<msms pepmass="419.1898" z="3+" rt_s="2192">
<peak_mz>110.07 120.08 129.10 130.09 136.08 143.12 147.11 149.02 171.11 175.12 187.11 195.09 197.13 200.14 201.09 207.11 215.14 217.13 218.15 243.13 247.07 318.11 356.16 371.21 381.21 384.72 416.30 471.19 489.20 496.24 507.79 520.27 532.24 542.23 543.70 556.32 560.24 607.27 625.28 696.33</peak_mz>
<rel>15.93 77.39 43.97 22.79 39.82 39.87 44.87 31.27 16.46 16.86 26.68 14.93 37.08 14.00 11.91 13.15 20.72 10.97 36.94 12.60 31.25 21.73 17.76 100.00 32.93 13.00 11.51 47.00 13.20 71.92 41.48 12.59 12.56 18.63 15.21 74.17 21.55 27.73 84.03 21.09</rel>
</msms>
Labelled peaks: [(147.11, "y1 +K"), (218.15, "y2 +A"), (381.21, "y3 +Y"), (496.24, "y4 +D"), (625.28, "y5 +E"), (696.33, "y6 +A"), (243.13, "b2 +EI"), (489.20, "b4 +MD"), (560.24, "b5 +A"), (129.10, "y1-H2O"), (130.09, "y1-NH3"), (200.14, "y2-H2O"), (607.27, "y5-H2O"), (356.16, "b3-H2O"), (471.19, "b4-H2O"), (542.23, "b5-H2O"), (215.14, "a2"), (532.24, "a5"), (201.09, "int AE"), (247.07, "int MD"), (318.11, "int MDA"), (136.08, "Y immonium")]
Plausible peptides:
1) EIMDAAEDYAK	99%
PTMs: none
Calculated monoisotopic mass: 1254.5438 Da
Error: +3.0 ppm
Taxon: Homo sapiens
Stretches of unproven order: E1-I2, M3-D4

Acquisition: Sample source (organism): Homo sapiens. The peptides result from digestion with trypsin. Which fragmentation method? HCD.